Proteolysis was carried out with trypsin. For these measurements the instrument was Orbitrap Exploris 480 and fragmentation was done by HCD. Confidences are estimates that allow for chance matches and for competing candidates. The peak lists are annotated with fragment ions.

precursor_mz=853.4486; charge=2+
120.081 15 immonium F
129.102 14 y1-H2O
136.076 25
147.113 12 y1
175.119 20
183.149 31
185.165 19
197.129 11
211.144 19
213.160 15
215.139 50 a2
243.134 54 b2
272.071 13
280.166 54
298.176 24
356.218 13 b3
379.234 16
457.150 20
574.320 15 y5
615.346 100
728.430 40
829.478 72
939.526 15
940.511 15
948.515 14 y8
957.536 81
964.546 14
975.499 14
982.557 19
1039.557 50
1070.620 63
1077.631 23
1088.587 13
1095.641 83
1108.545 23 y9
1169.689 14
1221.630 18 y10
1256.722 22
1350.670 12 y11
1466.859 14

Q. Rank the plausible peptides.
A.
  EIIELC[+57.0215]NFIENIAK (prob. 0.98)

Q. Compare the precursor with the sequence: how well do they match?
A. The m/z should be 853.4451 in theory, so the error is +4.1 ppm.

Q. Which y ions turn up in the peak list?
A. y1, y5, y8, y9, y10 and y11.

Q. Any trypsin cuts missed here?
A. Missed cleavages: none.